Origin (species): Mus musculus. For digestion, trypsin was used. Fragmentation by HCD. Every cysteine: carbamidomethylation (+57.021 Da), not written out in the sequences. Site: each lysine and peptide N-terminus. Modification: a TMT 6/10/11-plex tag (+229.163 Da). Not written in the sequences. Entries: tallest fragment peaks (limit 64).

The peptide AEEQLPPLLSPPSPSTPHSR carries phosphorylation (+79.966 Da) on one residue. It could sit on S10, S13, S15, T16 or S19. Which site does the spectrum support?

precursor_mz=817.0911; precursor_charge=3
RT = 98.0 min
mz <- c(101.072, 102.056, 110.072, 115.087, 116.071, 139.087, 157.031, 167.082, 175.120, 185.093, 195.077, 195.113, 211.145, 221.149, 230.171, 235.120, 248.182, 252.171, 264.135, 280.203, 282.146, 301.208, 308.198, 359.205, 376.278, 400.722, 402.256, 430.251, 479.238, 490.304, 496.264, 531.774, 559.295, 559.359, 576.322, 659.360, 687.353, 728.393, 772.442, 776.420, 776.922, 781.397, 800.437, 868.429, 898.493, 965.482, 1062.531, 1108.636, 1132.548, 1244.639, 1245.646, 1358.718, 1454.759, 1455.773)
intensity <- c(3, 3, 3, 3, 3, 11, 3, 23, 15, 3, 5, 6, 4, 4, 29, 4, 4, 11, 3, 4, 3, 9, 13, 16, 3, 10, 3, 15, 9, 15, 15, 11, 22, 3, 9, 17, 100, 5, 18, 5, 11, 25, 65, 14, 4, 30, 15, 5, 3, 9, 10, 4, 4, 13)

The modification must be on S10, not on S13, to fit y(8) at 868.429, y(9) at 965.482 and y(10) at 1062.531. What is seen for y(7) at 781.397, y(9) at 965.482 and y(10) at 1062.531 fits S10 and does not fit S15. Ion(s) y(7) at 781.397, y(9) at 965.482 and y(10) at 1062.531: match for S10, no match for T16. AEEQLPPLLS(ph)PPSPSTPHSR, modified at S10.

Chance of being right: 0.99
Annotation: 687.353 b(4); 800.437 b(5); 965.482 y(9); 230.171 cleaved tag; 781.397 y(7); 167.082 internal-PS-H2O; 559.295 b(3); 772.442 a(5); 659.360 a(4); 175.120 y(1); 430.251 b(2); 1062.531 y(10); 496.264 y(4); 868.429 y(8); 308.198 internal-LPP; 531.774 y(10)++; 1245.646 y(12)-H3PO4 isotope; 479.238 y(4)-NH3; 301.208 b(1); 1244.639 y(12)-H3PO4; 195.113 internal-PP; 776.420 y(15)-H3PO4++; 235.120 internal-PH; 211.145 internal-LP; 101.072 imm Q; 185.093 internal-PS; 402.256 a(2); 102.056 imm E; 264.135 internal-PPS-H2O; 282.146 internal-PPS; 110.072 imm H